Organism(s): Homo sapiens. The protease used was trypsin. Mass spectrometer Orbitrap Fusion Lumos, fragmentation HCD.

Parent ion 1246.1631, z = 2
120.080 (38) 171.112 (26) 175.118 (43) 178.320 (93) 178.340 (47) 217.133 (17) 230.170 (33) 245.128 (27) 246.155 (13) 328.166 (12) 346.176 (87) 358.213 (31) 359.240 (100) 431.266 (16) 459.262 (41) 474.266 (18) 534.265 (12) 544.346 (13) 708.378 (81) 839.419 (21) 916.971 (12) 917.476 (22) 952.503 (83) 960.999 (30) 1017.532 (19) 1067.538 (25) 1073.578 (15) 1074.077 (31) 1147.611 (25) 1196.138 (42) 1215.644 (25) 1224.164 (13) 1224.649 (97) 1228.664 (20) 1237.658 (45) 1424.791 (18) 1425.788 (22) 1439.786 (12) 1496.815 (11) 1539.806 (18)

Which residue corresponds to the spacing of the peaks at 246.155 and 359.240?
Gap 113.085: leucine or isoleucine (L/I), residue mass 113.084.

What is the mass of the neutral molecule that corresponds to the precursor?
Neutral mass: 2490.312 Da; formula: (m/z − 1.00728) × 2.

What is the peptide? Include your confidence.
TPFLLSGTSYK[TMT6plex]DLMPHDLAR (prob. 99%)

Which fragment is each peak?
120.080  imm(F)
171.112  a2
175.118  y1
217.133  int(PF-CO)
230.170  whole tag
245.128  int(PF)
246.155  y2
328.166  b3-H2O
346.176  b3
358.213  int(PFL)
359.240  y3
431.266  a4
459.262  b4
474.266  y4
534.265  int(PHDLA)
708.378  y6
839.419  y7
916.971  y14(2+)
917.476  y14(2+) isotope
952.503  y8
1067.538  b10
1073.578  y17(2+)
1074.077  y17(2+) isotope
1237.658  prec-NH3(2+)
1424.791  b11
1425.788  b11 isotope
1539.806  b12

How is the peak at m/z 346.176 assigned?
Identity of m/z 346.176: b3 - the first 3 residues (TPF), charge 1+.

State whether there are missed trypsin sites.
1: after K11.